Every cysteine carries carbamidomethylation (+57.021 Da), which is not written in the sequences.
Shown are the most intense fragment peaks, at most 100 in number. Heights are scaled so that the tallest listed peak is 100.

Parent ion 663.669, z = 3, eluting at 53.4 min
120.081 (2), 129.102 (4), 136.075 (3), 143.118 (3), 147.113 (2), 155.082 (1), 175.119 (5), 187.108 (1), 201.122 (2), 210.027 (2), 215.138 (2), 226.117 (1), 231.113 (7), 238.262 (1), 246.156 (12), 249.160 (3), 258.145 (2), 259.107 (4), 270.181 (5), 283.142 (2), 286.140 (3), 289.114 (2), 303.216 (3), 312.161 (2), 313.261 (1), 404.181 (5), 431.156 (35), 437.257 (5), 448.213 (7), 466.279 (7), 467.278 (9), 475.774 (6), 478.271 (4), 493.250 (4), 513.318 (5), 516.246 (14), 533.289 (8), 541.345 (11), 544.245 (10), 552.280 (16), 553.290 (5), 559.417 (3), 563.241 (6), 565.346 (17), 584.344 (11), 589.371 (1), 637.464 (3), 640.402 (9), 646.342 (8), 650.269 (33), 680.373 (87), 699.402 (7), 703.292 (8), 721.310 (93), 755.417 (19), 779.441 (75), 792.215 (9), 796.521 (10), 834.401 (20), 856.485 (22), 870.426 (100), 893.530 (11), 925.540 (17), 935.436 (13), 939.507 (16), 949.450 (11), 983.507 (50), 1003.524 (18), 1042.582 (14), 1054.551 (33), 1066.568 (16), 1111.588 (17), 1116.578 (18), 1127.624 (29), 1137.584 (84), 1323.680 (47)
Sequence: VADRVVDDLATIASDSDAR, probability 99%
Molecular formula: C81H137N25O33; Monoisotopic mass: 1987.9811 Da; Explained intensity: 42%; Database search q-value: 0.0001
Annotation:
b8 870.426
y7 721.310
b11-H2O 1137.584
b9 983.507
y6 650.269
b10 1054.551
y8 834.401
b7 755.417
y9 935.436
y2 246.156
y7-H2O 703.292
y4 448.213
y5 563.241
y1 175.119
b3 286.140
a2 143.118
a3 258.145
TI internal 215.138

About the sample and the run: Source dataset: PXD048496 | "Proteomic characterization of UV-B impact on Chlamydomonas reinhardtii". The sample material stems from Chlamydomonas reinhardtii. Conditions of this sample: material: cells, membrane-enriched pellet; treatment: UV-B; time: 16 h; medium: High Salt Medium. Peptides were generated by digestion with trypsin. Instrument = Q Exactive HF.